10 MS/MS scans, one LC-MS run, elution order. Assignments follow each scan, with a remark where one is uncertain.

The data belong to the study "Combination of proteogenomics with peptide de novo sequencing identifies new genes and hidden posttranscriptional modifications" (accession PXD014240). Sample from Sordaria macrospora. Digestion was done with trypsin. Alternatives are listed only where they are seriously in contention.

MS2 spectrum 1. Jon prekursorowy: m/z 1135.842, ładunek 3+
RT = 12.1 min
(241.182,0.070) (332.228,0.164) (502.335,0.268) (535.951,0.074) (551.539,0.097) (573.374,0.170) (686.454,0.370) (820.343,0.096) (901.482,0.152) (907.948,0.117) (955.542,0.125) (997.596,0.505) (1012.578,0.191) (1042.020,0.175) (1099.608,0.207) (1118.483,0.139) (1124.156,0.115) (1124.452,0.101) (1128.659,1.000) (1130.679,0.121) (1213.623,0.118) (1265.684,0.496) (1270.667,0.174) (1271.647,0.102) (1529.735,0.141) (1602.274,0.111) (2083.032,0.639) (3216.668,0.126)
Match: KNNNSSSSSNNNNNNGNNSGN[Deamidated]GNSGGPDLAGLGKK at M+1
Confidence: 50%
Other candidates: KN[Deamidated]NNSSSSSNNNNNNGNNSGNGNSGGPDLAGLGKK at M+1 [5%]; KNN[Deamidated]NSSSSSNNNNNNGNNSGNGNSGGPDLAGLGKK at M+1 [5%]; KNNN[Deamidated]SSSSSNNNNNNGNNSGNGNSGGPDLAGLGKK at M+1 [5%]
Fragment ions, assuming the first:
686.454 → y7
502.335 → y5
1099.608 → y12
1012.578 → y11
1270.667 → y14
573.374 → y6
332.228 → y3
1529.735 → y17
955.542 → y10
907.948 → y20^2

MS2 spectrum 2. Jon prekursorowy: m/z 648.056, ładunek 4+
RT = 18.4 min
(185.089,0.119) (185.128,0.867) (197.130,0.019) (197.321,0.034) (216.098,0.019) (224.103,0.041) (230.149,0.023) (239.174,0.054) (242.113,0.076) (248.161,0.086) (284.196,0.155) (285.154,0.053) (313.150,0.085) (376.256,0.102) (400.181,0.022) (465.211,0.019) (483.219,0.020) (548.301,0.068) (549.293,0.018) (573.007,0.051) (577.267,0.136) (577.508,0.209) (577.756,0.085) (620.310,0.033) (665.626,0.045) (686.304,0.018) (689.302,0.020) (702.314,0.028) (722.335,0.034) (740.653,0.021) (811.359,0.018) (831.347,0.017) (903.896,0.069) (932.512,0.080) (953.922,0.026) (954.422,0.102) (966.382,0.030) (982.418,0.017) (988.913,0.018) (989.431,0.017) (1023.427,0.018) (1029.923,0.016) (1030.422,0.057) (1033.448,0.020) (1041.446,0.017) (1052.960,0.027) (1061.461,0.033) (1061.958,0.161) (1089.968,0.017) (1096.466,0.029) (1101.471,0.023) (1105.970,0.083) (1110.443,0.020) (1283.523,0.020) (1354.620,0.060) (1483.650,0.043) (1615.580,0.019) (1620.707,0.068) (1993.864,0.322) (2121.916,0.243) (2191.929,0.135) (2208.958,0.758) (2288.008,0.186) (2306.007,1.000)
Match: AIVPSGASTGQHEAC[Cysteinyl]ELRDGDKTK
Confidence: 85%
Other candidates: nothing close
Mods: cysteinylation on C15
Calculated mass: 2588.1959 Da
Fragment ions:
2306.007 → y21
185.128 → b2
2208.958 → y20
1993.864 → y17
2121.916 → y19
2288.008 → y21-H2O
284.196 → b3
2191.929 → y20-NH3
376.256 → y3
248.161 → y2
313.150 → PSGA internal
932.512 → y8
242.113 → PSG internal
1620.707 → y13
548.301 → y5
1354.620 → y11
1483.650 → y12
224.103 → PSG-H2O internal
1061.461 → y19^2
1096.466 → y20-NH3^2
1052.960 → y19-NH3^2
953.922 → y16^2
230.149 → y2-H2O
400.181 → PSGAS internal
216.098 → SGA internal
197.130 → VP internal
988.913 → y17-NH3^2
1041.446 → b20-NH3^2

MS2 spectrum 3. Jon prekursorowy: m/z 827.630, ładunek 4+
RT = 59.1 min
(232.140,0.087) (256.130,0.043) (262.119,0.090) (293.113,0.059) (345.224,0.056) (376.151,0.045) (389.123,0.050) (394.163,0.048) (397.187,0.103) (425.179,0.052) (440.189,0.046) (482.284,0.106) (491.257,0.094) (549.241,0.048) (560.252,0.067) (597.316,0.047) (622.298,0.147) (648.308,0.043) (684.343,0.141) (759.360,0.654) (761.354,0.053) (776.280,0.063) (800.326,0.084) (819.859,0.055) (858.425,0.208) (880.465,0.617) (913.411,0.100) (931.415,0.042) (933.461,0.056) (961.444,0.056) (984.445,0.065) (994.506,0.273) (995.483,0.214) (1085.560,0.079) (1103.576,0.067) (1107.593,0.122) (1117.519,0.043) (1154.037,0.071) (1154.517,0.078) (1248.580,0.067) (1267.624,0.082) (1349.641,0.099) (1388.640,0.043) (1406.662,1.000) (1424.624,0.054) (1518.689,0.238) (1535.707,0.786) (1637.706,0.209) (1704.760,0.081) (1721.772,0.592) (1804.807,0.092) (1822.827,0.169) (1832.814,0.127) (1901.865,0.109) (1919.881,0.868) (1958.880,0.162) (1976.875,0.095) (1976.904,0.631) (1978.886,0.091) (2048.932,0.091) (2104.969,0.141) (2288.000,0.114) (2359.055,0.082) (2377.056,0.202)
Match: GFGYYETIAGGSGAGPTWEGTD[Dehydrated]GVHVHMTNTR
Confidence: 80%
Other candidates: nothing close
Fragment ions:
1406.662 → y13
1919.881 → y17
1535.707 → y14
759.360 → y6
1976.904 → y18
1721.772 → y15
1518.689 → y14-NH3
995.483 → y8
858.425 → y7
2377.056 → y24
1822.827 → y16
1958.880 → b20
622.298 → y5
2104.969 → y20
2288.000 → y23-H2O
1901.865 → b19
397.187 → a4
913.411 → b8-H2O
1349.641 → y12
491.257 → y4
1804.807 → y16-H2O
262.119 → b3
800.326 → b7-H2O
2359.055 → y24-H2O
1704.760 → y15-NH3
1248.580 → y11
984.445 → b9-H2O
293.113 → YE internal
425.179 → b4
394.163 → YET internal
376.151 → YET-H2O internal
256.130 → GPT internal
1388.640 → y13-H2O
931.415 → b8

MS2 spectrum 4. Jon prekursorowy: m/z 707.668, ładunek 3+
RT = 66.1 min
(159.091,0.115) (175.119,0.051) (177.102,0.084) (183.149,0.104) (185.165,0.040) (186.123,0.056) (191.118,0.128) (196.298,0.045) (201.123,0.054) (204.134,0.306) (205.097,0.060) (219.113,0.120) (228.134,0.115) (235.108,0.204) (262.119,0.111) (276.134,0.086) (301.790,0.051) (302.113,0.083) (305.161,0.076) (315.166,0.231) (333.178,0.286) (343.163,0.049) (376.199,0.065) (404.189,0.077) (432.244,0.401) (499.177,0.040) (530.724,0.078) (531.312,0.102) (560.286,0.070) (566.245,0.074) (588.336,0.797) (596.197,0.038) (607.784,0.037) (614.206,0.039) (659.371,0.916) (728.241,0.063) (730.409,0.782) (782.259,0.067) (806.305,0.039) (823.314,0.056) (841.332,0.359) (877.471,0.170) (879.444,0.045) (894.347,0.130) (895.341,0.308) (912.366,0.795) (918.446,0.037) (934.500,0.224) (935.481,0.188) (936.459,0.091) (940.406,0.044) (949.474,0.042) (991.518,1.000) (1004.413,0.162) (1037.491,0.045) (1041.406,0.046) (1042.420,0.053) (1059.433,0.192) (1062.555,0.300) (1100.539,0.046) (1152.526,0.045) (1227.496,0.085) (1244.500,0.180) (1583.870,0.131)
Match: INDTN[Ammonia-loss]GAGDAFAGGFAAGVVEGK
Confidence: 70%
Other candidates: nothing close
Fragment ions:
991.518 → y11
659.371 → y7
588.336 → y6
912.366 → b10
730.409 → y8
432.244 → y4
841.332 → b9
895.341 → b10-NH3
204.134 → y2
1062.555 → y12
333.178 → y3
315.166 → a3
934.500 → y10
1059.433 → b11
1244.500 → b14
877.471 → y9
894.347 → b10-H2O
191.118 → AF-CO internal
219.113 → AF internal
228.134 → b2
262.119 → GGF internal
531.312 → y5
276.134 → FAG internal
1227.496 → b14-NH3
177.102 → GF-CO internal
205.097 → GF internal
186.123 → y2-H2O
823.314 → b9-H2O
1042.420 → b11-NH3
343.163 → b3

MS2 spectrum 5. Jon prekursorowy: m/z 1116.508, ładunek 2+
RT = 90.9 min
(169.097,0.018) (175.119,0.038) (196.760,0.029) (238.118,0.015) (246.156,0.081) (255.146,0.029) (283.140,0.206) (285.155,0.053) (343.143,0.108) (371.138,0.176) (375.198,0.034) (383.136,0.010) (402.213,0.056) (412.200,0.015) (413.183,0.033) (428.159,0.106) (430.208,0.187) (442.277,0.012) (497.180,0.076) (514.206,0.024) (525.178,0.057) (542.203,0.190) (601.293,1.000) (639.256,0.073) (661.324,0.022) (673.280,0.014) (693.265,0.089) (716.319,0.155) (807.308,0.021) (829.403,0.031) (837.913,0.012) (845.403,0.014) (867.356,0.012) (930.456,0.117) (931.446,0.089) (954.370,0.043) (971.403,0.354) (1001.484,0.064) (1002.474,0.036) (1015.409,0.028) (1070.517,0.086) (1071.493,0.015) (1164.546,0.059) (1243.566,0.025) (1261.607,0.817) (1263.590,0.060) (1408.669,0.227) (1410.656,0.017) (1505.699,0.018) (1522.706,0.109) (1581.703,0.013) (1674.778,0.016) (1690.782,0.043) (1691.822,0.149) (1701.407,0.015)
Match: C[Carbamidomethyl]N[Ammonia-loss]LGNPANFPYATIDPEEAR
Confidence: 70%
Other candidates: nothing close
Fragment ions:
601.293 → y5
1261.607 → y11
971.403 → b9
1408.669 → y12
283.140 → NPA internal
542.203 → b5
430.208 → PANF internal
371.138 → b3
716.319 → y6
930.456 → y8
1522.706 → y13
343.143 → a3
428.159 → b4
693.265 → b7-NH3
931.446 → y17^2
246.156 → y2
639.256 → b6
1001.484 → y9
1164.546 → y10
525.178 → b5-NH3
285.155 → LGN internal
954.370 → b9-NH3
175.119 → y1
375.198 → y3
829.403 → y7
514.206 → a5
807.308 → b8-NH3
1505.699 → y13-NH3
169.097 → PA internal

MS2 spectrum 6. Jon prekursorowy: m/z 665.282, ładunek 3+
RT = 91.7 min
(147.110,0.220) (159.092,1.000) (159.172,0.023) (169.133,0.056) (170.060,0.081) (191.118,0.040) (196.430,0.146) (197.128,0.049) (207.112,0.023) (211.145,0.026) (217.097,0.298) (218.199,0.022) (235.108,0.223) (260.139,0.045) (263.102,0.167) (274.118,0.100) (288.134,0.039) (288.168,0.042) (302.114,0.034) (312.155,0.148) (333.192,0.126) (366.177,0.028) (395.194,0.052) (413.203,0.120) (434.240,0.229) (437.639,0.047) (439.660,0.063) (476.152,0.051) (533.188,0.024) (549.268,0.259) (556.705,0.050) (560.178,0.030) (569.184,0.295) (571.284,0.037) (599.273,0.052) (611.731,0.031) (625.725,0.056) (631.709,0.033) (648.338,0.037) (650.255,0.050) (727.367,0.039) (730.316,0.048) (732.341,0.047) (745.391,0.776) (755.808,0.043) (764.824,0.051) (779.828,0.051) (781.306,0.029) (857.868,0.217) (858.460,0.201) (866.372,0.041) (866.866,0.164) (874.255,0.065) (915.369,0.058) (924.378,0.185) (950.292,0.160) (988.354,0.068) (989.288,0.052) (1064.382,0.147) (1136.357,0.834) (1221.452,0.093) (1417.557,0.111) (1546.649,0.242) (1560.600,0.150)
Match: FDWSFNDADLPVDTWK and a calcium ion in place of two protons (+37.947 Da), position not fixed by the fragments
Confidence: 90%
Other candidates: nothing close
Fragment ions:
159.092 → imm W
1136.357 → b9
745.391 → y6
549.268 → y4
434.240 → y3
235.108 → a2
147.110 → y1
857.868 → y14-NH3^2
858.460 → y7
263.102 → b2
950.292 → b7
1560.600 → b13
312.155 → PVD internal
333.192 → y2
413.203 → PVDT internal
274.118 → WS internal
915.369 → y15-NH3^2
169.133 → PV-CO internal
764.824 → y13-NH3^2
197.128 → PV internal
260.139 → TW-CO internal
866.372 → y14^2
727.367 → y6-H2O
288.134 → TW internal
648.338 → y5
302.114 → DW internal
211.145 → LP internal

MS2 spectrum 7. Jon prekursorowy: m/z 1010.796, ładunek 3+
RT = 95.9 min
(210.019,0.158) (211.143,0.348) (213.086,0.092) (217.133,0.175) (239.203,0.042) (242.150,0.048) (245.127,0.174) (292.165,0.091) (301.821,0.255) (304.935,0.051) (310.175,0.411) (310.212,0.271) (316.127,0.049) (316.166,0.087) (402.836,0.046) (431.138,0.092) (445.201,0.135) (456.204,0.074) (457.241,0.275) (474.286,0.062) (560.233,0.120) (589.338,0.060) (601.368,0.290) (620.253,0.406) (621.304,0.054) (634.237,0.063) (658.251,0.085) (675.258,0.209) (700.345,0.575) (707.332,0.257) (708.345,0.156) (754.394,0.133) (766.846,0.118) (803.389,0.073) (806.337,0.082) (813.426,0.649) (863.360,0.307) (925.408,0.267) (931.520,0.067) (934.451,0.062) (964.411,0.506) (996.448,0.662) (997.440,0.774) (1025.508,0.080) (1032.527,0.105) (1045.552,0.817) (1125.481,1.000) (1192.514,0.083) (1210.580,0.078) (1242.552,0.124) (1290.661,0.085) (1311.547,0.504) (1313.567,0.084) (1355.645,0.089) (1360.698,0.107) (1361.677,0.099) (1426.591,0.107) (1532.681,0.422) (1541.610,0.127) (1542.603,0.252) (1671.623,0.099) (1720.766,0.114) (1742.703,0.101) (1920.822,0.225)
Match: KYPIVSIEDPFAEDDWEAW[Dioxidation]SYFYK
Confidence: 90%
Other candidates: nothing close
Mods: dioxidation on W19
Calculated mass: 3029.3647 Da
Fragment ions:
1125.481 → y8
1045.552 → b9
996.448 → y7
1311.547 → y9
310.175 → y2
601.368 → b5
457.241 → y3
310.212 → PIV internal
925.408 → y6
707.332 → y5
675.258 → PFAEDD internal
1541.610 → y11
560.233 → PFAED internal
1360.698 → b12
1426.591 → y10
431.138 → AEDD internal
292.165 → b2
316.166 → PFA internal

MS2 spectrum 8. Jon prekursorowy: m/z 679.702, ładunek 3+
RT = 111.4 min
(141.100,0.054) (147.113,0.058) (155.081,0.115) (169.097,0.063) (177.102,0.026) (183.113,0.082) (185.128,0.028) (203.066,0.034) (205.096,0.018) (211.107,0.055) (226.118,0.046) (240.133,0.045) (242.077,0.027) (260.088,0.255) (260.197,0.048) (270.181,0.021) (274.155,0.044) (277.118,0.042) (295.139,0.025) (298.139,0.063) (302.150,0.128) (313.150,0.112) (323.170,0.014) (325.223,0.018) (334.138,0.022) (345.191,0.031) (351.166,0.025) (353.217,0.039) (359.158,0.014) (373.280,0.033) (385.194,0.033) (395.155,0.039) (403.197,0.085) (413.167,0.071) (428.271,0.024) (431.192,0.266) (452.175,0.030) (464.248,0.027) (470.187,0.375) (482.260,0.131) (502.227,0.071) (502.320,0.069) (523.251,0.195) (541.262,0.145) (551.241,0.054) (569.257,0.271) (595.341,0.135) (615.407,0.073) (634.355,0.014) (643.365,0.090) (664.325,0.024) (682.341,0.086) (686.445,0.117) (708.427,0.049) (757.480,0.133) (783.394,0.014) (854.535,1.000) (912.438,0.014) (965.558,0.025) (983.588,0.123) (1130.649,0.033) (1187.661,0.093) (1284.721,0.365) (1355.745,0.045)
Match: [Glu->pyro-Glu]-EVSDGVIAPGFEPAAIEILK
Confidence: 75%
Other candidates: nothing close
Fragment ions:
854.535 → y8
470.187 → b5
1284.721 → y12
569.257 → b6
431.192 → PGFE internal
260.088 → SDG internal
541.262 → a6
595.341 → PAAIEI internal
757.480 → y7
482.260 → PAAIE internal
302.150 → PGF internal
686.445 → y6
155.081 → PG internal
1187.661 → y11
682.341 → b7
183.113 → a2
615.407 → y5
413.167 → b4
502.320 → y4
169.097 → AP internal
298.139 → b3
147.113 → y1
211.107 → b2
551.241 → b6-H2O
260.197 → y2
226.118 → APG internal
240.133 → PAA internal
1355.745 → y13
277.118 → FE internal
395.155 → b4-H2O
353.217 → PAAI internal
203.066 → SD internal
373.280 → y3
1130.649 → y10
452.175 → b5-H2O
185.128 → IA internal
242.077 → SDG-H2O internal
177.102 → GF-CO internal
965.558 → y9-H2O
664.325 → b7-H2O
334.138 → GFE internal
270.181 → GVI internal
205.096 → GF internal
634.355 → y12-NH3^2
359.158 → VSDG internal

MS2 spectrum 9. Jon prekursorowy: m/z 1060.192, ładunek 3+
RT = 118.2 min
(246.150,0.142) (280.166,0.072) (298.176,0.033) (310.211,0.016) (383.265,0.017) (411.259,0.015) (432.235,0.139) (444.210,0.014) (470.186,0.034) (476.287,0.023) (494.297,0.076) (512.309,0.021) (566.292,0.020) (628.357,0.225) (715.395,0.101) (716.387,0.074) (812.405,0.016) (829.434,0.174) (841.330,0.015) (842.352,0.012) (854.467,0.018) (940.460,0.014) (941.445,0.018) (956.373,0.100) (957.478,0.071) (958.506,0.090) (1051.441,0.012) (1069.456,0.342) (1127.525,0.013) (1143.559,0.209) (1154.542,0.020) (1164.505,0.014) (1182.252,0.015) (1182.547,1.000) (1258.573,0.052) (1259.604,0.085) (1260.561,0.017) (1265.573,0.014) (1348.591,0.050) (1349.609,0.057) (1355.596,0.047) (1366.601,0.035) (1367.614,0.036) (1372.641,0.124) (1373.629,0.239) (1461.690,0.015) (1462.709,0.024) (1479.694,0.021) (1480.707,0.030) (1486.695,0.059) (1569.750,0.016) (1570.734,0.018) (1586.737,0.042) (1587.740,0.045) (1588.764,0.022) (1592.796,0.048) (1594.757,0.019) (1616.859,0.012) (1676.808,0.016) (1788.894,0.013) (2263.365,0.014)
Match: [Glu->pyro-Glu]-EASEAFSHDLLPSLLTLNDWQNSPVWAR
Confidence: 50%
Other candidates: nothing close
Fragment ions:
1182.547 → b11
1069.456 → b10
628.357 → y5
1143.559 → y9
829.434 → y7
432.235 → y3
1372.641 → y11
715.395 → y6
956.373 → b9
280.166 → LPS-H2O internal
957.478 → y8
1258.573 → y10
1348.591 → b13-H2O
1592.796 → b15
1355.596 → y11-NH3
1367.614 → b13 M+1
1366.601 → b13
470.186 → b5
298.176 → LPS internal
1480.707 → b14 M+1
1479.694 → b14
512.309 → PSLLT internal
1154.542 → a11
1569.750 → y13-NH3
812.405 → y7-NH3
411.259 → LLPS internal
1461.690 → b14-H2O
444.210 → TLND internal
940.460 → y8-NH3
1788.894 → b17-H2O
1051.441 → b10-H2O

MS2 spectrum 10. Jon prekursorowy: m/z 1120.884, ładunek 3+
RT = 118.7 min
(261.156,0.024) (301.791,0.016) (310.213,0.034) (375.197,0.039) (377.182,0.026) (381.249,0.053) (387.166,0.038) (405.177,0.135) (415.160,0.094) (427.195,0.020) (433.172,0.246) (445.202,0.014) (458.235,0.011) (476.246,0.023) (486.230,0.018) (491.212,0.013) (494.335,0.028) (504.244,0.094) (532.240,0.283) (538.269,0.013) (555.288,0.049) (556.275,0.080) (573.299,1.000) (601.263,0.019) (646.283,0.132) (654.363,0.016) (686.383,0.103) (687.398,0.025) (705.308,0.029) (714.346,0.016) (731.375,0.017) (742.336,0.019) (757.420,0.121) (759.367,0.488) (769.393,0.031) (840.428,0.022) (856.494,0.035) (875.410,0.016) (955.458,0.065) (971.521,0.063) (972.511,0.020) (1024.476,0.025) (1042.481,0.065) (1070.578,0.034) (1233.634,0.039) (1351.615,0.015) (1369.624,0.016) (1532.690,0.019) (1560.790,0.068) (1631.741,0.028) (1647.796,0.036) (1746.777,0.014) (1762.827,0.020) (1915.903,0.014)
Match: [Glu->pyro-Glu]-EASYVNIPVIALC[Carbamidomethyl]DADSPTEYVDVAIPTNNK
Confidence: 75%
Other candidates: nothing close
Fragment ions:
573.299 → y5
759.367 → b7
532.240 → b5
433.172 → b4
405.177 → a4
646.283 → b6
757.420 → y7
686.383 → y6
415.160 → b4-H2O
504.244 → a5
556.275 → y5-NH3
1560.790 → y14
971.521 → y9
381.249 → PVIA internal
555.288 → y5-H2O
375.197 → y3
856.494 → y8
1070.578 → y10
310.213 → IPV internal
705.308 → PTEYVD internal
494.335 → PVIAL internal
377.182 → YVN internal
261.156 → y2
476.246 → y4
427.195 → PTNN internal
742.336 → b7-NH3
731.375 → a7
654.363 → PVIALC[Carbamidomethyl] internal
491.212 → PTEY internal
458.235 → y4-H2O